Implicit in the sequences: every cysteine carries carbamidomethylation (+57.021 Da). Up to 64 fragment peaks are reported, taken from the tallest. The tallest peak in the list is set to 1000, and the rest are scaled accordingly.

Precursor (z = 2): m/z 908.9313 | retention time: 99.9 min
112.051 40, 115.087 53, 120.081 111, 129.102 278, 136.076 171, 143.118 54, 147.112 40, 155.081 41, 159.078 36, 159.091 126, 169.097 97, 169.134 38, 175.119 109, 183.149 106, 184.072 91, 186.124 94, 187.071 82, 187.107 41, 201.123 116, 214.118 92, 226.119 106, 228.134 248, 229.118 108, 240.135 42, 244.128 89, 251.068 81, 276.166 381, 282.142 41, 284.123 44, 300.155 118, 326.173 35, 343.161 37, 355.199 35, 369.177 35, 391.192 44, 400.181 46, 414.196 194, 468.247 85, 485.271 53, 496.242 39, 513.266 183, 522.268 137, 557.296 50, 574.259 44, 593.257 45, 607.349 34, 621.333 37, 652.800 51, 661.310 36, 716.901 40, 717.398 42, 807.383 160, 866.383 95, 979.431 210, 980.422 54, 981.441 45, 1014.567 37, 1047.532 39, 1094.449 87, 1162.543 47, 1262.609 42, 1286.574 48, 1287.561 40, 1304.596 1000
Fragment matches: y(1) +R (175.12), y(2) +T (276.17), y(3) +D (391.19), y(5) +SD (593.26), y(7) +TI (807.38), y(9) +GD (979.43), y(10) +D (1094.45), y(12) +PL (1304.60), y(12)++ (652.80), b(2) +AD (187.07), b(3) +L (300.16), b(4) +N (414.20), b(5) +V (513.27), y(12)-H2O (1286.57), y(12)-NH3 (1287.56), b(3)-H2O (282.14), b(5)-NH3 (496.24), a(2) (159.08), a(5) (485.27), internal NV-CO (186.12), internal IS (201.12), internal NV (214.12), internal LN (228.13), internal DL (229.12), internal PLD (326.17), internal DLN (343.16)
Peptide: ADLNVPLDGDTISDDTR 0.99
Mods: none
Monoisotopic mass: 1815.8487 Da
Intensity explained: 58%
Bond coverage: 11 of 16
Source protein: Phosphoglycerate kinase (D9Q98_003661, A0A9D4TT17)
Measured neutral mass: 1815.848 Da

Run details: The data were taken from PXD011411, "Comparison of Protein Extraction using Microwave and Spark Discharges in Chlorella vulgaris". The material is from Chlorella vulgaris. Digestion enzyme: trypsin. Acquisition details: instrument Q Exactive, fragmentation HCD.